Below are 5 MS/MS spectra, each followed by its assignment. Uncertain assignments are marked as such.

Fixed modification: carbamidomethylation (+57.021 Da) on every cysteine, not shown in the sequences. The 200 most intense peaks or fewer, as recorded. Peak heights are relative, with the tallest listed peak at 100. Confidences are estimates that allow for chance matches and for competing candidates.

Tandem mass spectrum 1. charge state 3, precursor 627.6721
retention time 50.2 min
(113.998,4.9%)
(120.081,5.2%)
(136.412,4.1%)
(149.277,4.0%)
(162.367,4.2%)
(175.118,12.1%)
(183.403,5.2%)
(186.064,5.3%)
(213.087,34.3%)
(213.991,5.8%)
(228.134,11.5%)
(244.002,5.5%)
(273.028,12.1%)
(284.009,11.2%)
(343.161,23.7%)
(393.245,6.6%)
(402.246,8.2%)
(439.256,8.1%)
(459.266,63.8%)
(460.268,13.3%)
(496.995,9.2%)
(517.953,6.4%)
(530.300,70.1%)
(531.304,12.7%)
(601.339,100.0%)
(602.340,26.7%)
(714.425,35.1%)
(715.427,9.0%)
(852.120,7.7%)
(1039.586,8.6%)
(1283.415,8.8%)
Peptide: LNDISLGEPDLLAAGVQR 0.99
PTMs: none | Precursor error: -3.1 ppm | Backbone bonds with an ion: 9 of 17 | Order taken from the database: L1-N2, I4-E8, P9-L11, V16-Q17
Peak labels:
mz,ion
175.118,y1
213.087,int. PD
228.134,b2
343.161,b3
402.246,y3
439.256,int. PDLL
459.266,y4
460.268,y4 13C
530.300,y5
531.304,y5 13C
601.339,y6
602.340,y6 13C
714.425,y7
715.427,y7 13C
1039.586,y10

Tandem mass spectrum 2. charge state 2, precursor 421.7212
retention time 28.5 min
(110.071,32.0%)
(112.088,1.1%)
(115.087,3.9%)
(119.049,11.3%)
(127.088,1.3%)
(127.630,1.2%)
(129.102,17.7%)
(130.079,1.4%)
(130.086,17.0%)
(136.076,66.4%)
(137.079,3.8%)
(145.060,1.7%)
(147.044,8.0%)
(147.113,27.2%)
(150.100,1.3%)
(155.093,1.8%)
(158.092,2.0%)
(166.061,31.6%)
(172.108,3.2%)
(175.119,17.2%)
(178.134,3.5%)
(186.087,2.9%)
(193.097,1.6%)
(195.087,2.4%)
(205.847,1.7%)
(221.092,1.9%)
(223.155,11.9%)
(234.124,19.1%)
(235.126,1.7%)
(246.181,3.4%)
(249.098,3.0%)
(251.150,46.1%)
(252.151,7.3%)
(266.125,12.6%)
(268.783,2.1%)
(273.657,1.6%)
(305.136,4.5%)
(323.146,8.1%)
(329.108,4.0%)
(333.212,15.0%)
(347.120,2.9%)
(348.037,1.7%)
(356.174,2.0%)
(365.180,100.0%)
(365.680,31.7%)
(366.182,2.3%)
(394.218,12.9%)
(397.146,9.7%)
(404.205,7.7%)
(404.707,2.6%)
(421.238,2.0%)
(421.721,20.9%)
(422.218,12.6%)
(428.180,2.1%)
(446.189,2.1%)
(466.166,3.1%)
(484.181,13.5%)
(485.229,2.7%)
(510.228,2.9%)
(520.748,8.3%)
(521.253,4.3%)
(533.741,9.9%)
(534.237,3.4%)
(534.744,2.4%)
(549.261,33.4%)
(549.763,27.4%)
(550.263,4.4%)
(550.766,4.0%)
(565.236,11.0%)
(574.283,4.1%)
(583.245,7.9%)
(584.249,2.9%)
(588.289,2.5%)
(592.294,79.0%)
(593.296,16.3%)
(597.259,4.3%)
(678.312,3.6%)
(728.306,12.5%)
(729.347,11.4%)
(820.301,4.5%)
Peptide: [Acetyl]-AHATSSVK 0.90
PTMs: acetylation on the N-terminus | Precursor error: -1.8 ppm | Backbone bonds with an ion: 3 of 7 | Order taken from the database: A1-S5
Peak labels:
mz,ion
110.071,H immonium
129.102,y1-18
130.086,y1-17
147.113,y1
246.181,y2
333.212,y3
421.721,precursor^2
510.228,b5
597.259,b6
678.312,b7-18

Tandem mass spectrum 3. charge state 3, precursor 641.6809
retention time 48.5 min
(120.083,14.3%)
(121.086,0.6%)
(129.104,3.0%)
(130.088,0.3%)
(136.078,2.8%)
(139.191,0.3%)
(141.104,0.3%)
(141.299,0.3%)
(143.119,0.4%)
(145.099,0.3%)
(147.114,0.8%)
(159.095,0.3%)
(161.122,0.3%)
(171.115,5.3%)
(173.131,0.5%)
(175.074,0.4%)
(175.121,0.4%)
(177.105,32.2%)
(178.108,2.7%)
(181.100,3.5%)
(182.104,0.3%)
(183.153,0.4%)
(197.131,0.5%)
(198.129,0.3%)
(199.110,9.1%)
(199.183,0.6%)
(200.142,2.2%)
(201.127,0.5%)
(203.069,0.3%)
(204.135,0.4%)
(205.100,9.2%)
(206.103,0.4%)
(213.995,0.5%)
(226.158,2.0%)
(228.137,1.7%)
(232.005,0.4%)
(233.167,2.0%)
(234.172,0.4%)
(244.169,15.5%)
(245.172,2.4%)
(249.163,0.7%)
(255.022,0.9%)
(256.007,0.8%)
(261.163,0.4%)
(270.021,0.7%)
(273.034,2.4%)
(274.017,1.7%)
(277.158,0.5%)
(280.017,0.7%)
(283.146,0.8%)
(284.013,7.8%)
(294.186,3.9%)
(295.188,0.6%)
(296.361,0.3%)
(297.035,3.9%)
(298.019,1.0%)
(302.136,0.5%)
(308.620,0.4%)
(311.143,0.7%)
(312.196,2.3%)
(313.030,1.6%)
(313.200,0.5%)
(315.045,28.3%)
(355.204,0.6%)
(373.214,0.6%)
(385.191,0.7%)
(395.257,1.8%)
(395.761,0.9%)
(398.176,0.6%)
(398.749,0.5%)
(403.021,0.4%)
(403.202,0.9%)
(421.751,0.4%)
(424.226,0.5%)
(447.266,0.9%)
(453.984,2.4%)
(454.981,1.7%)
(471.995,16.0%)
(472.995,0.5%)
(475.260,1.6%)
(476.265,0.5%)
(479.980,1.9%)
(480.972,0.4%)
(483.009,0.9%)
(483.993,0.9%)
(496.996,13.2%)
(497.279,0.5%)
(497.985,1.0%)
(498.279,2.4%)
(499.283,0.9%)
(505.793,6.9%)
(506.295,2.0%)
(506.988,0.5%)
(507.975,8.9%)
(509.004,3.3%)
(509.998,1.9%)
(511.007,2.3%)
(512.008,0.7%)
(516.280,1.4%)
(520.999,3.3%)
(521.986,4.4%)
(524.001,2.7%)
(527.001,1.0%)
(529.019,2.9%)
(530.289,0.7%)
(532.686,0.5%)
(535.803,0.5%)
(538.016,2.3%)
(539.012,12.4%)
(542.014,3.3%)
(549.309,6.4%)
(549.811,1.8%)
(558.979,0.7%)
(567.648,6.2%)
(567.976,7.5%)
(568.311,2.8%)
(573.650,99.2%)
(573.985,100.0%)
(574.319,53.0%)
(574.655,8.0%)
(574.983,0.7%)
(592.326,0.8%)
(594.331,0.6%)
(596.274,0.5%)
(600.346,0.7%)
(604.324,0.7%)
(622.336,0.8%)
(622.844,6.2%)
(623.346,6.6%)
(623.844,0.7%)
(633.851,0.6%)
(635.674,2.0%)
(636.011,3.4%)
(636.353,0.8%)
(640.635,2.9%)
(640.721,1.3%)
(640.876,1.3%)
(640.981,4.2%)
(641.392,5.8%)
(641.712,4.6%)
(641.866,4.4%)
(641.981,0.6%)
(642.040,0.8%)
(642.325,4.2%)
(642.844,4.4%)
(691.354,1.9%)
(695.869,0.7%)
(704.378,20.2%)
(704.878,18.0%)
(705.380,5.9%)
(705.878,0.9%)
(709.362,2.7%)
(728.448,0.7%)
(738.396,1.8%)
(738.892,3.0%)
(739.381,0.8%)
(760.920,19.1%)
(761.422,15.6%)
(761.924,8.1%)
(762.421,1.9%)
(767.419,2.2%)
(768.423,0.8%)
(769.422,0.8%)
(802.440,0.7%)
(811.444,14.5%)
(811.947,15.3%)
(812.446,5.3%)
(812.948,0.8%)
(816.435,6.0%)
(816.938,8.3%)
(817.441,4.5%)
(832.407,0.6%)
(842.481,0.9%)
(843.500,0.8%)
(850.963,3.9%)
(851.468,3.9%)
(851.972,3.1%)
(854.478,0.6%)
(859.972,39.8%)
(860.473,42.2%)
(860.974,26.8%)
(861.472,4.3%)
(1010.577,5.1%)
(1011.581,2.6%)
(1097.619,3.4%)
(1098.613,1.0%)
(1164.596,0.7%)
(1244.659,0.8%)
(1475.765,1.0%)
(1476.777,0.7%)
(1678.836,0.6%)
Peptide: GFPTIYFSPAN[Deamidated]KKLNPK 0.60; or GFPTIYFSPANKKLN[Deamidated]PK 0.30
Peak labels for the leading candidate:
mz,ion
120.083,F immonium
121.086,F immonium 13C
136.078,Y immonium
147.114,y1
177.105,a2
178.108,a2 13C
205.100,b2
206.103,b2 13C
244.169,y2
245.172,y2 13C
403.202,b4
421.751,y7^2
497.279,y9-17^2
498.279,b5-18
499.283,b5-18 13C
505.793,y9^2
506.295,y9^2 13C
516.280,b5
549.309,y10^2
549.811,y10^2 13C
573.650,y15^3
573.985,y15^3 13C
574.319,y15^3 13C2
574.655,y15^3 13C3
622.844,y11^2
623.346,y11^2 13C
623.844,y11^2 13C2
635.674,precursor-18^3
636.011,precursor-17^3
695.869,y12-17^2
704.378,y12^2
704.878,y12^2 13C
705.380,y12^2 13C2
705.878,y12^2 13C3
760.920,y13^2
761.422,y13^2 13C
761.924,y13^2 13C2
762.421,y13^2 13C3
802.440,y14-18^2
811.444,y14^2
811.947,y14^2 13C
812.446,y14^2 13C2
812.948,y14^2 13C3
850.963,y15-18^2
851.468,y15-18^2 13C
851.972,y15-18^2 13C2
859.972,y15^2
860.473,y15^2 13C
860.974,y15^2 13C2
861.472,y15^2 13C3
1010.577,y9
1011.581,y9 13C
1097.619,y10
1098.613,y10 13C

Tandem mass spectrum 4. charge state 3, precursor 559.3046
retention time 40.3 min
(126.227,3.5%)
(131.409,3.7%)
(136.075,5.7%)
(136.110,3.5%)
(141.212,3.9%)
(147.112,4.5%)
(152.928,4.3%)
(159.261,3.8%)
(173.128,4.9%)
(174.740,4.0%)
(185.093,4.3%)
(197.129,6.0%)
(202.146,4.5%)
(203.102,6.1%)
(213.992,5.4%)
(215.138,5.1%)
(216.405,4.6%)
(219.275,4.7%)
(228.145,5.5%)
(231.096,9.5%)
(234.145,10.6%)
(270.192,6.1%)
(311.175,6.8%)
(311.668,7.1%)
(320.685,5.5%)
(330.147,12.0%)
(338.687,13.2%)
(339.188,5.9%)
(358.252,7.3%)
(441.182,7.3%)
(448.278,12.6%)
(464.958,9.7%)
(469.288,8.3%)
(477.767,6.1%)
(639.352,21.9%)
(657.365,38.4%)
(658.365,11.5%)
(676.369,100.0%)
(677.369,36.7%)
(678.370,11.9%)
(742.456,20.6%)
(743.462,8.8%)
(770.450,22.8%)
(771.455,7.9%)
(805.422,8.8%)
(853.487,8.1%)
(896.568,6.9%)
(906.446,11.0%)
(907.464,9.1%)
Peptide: ARLQTSLTEPMTLSK 0.99
PTMs: none | Precursor error: -3.3 ppm | Backbone bonds with an ion: 9 of 14 | Order taken from the database: A1-R2, L3-Q4, T5-S6, P10-M11, T12-L13
Peak labels:
mz,ion
147.112,y1
197.129,int. LT-18
203.102,int. TE-28
215.138,int. LT
228.145,b2
231.096,int. TE
234.145,y2
270.192,int. RL
330.147,int. PMT
338.687,y6^2
339.188,y6^2 13C
448.278,y4
469.288,b4
639.352,b6-18
657.365,b6
658.365,b6 13C
676.369,y6
677.369,y6 13C
678.370,y6 13C2
742.456,a7
743.462,a7 13C
770.450,b7
771.455,b7 13C
805.422,y7
853.487,b8-18
906.446,y8

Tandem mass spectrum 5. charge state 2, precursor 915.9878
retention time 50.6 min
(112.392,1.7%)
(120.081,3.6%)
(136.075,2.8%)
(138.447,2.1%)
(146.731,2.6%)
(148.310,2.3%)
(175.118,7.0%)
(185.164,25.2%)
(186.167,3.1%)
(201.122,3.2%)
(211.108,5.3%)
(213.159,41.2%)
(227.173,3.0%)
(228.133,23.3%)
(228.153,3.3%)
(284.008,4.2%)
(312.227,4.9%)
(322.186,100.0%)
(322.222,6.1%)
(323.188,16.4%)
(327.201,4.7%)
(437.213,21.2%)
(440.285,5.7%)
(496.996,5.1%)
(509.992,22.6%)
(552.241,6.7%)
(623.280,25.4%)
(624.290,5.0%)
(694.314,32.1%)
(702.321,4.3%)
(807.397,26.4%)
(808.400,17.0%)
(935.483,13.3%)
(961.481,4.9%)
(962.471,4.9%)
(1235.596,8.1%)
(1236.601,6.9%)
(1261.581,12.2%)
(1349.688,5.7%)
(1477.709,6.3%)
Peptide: [Carbamyl]-LVVQIDNAKLAADDFR 0.90; or LVVQIDNAK[Carbamyl]LAADDFR 0.05
PTMs: carbamylation on the N-terminus | Precursor error: -1.4 ppm | Backbone bonds with an ion: 9 of 15 | Order taken from the database: L1-I5, D6-A8
Peak labels for the leading candidate:
mz,ion
120.081,F immonium
175.118,y1
228.133,int. VQ
322.186,y2
323.188,y2 13C
327.201,int. VVQ
437.213,y3
440.285,int. VVQI
552.241,y4
623.280,y5
694.314,y6
807.397,y7
808.400,y7 13C
935.483,y8
1235.596,y11
1236.601,y11 13C

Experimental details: The sample analysed here came from Homo sapiens. The peptides come from proteins digested with trypsin. Precursors were fragmented using HCD.